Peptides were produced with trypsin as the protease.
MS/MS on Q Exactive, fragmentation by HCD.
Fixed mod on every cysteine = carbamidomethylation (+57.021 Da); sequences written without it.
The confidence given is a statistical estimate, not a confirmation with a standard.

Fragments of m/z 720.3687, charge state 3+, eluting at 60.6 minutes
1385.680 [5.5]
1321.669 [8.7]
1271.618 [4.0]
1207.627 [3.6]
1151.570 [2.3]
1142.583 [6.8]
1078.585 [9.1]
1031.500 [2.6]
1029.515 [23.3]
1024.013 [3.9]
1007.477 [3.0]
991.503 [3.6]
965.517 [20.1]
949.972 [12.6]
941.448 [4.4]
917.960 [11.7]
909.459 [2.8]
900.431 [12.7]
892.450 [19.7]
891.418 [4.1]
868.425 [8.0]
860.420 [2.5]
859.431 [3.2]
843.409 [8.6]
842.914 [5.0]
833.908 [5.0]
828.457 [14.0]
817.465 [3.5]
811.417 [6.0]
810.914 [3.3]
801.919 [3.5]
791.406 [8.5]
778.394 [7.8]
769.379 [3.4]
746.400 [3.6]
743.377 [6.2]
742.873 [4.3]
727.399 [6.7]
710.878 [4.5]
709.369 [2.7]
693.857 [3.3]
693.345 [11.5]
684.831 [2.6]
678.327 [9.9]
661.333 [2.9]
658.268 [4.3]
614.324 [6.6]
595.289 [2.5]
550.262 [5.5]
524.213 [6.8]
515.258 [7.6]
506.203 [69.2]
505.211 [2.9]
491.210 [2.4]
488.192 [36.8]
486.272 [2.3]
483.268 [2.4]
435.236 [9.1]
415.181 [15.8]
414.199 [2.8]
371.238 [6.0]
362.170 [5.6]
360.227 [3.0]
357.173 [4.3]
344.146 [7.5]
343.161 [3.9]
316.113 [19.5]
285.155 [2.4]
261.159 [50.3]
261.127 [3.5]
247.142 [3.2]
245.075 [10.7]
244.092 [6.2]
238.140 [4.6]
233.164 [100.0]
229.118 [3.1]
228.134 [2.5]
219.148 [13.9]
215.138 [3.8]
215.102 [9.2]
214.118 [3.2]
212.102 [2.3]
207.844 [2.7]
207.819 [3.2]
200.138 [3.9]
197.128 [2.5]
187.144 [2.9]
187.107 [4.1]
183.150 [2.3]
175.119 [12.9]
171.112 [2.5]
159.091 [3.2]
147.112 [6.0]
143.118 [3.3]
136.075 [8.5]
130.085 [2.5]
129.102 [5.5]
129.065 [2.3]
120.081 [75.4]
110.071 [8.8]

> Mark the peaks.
{"y1": 175.119, "y3": 435.236, "y4": 550.262, "y5": 678.327, "y6": 791.406, "y7": 892.450, "y8": 1029.515, "y8 2+": 515.258, "y9": 1142.583, "y10": 1271.618, "y11": 1385.680, "y11 2+": 693.345, "y12 2+": 742.873, "y13 2+": 778.394, "y14 2+": 842.914, "y15 2+": 900.431, "y16 2+": 949.972, "b2": 261.159, "b3": 360.227, "b12 2+": 684.831, "y3-CH4SO": 371.238, "y5-CH4SO": 614.324, "y7-CH4SO": 828.457, "y8-CH4SO": 965.517, "y12-CH4SO 2+": 710.878, "y13-CH4SO 2+": 746.400, "y13-H2O 2+": 769.379, "y14-CH4SO 2+": 810.914, "y14-H2O 2+": 833.908, "y15-CH4SO 2+": 868.425, "y15-H2O 2+": 891.418, "y16-CH4SO 2+": 917.960, "y16-NH3 2+": 941.448, "a2": 233.164, "internal AV-CO": 143.118, "internal AV": 171.112, "internal VD-CO": 187.107, "internal TI-CO": 187.144, "internal TI-H2O": 197.128, "internal VN": 214.118, "internal VD": 215.102, "internal TI": 215.138, "internal FV-CO": 219.148, "internal NE": 244.092, "internal DE": 245.075, "internal FV": 247.142, "internal M[+15.9949]L": 261.127, "internal AVN": 285.155, "internal DEA": 316.113, "internal VNE": 343.161, "internal VDE": 344.146, "internal NEL": 357.173, "internal FVD": 362.170, "internal EAVN": 414.199, "internal VDEA": 415.181, "internal FVDE": 491.210, "Imm-H": 110.071, "Imm-F": 120.081, "y12 2+ iso1": 743.377, "y14-CH4SO 2+ iso1": 811.417, "y14 2+ iso1": 843.409}

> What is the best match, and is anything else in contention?
IFVDEAVNELHTIQDM[+15.9949]LR
Estimated confidence: 0.99

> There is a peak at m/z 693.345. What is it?
m/z 693.345 is y11 2+: the last 11 residues (NELHTIQDMLR), charge 2+.

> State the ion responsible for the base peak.
The annotation at m/z 233.164 is a2, which stands for the first 2 residues (IF), charge 1+, minus CO.